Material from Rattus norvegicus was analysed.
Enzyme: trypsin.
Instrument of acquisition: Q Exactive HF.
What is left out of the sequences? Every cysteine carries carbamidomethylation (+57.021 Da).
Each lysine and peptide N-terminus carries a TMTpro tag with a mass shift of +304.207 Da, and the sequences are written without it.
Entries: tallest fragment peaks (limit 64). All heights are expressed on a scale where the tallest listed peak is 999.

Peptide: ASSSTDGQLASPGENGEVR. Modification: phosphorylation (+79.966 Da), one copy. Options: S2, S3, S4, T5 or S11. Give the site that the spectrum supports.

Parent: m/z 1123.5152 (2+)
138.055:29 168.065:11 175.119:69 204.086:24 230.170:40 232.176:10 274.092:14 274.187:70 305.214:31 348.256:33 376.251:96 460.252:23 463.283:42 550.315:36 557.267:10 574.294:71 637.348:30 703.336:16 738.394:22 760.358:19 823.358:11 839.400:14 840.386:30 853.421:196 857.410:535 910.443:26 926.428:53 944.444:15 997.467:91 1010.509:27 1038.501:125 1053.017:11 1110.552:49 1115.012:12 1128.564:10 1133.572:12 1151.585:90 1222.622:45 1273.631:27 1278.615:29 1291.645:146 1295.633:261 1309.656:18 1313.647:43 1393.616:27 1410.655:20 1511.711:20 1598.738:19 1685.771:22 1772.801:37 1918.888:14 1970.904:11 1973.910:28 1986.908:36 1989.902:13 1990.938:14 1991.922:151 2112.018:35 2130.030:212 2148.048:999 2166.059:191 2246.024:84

Modification at S11 explains b6 at 853.421, b8 at 1038.501 and b9 at 1151.585; modification at T5 does not. The observation of b6 at 853.421, b8 at 1038.501 and b9 at 1151.585 is consistent with S11 and inconsistent with S4. Ion evidence (b6 at 853.421, b8 at 1038.501 and b9 at 1151.585) fits S11, not S3. Answer: S11 (ASSSTDGQLAS(+79.97)PGENGEVR).

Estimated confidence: 99%
Peak identities: 175.119 y1, 274.187 y2, 460.252 y4, 574.294 y5, 703.336 y6, 760.358 y7, 857.410 y8, 1393.616 y13, 376.251 b1, 463.283 b2, 550.315 b3, 637.348 b4, 738.394 b5, 853.421 b6, 910.443 b7, 1038.501 b8, 1151.585 b9, 1222.622 b10, 557.267 y5-17, 839.400 y8-18, 840.386 y8-17, 926.428 y9-98, 997.467 y10-98, 1110.552 y11-98, 1295.633 y13-98, 1410.655 y14-98, 1511.711 y15-98, 1598.738 y16-98, 1685.771 y17-98, 1772.801 y18-98, 1133.572 b9-18, 1291.645 b11-98, 348.256 a1, 1010.509 a8, 1115.012 p-17^2, 2246.024 p, 305.214 tag ion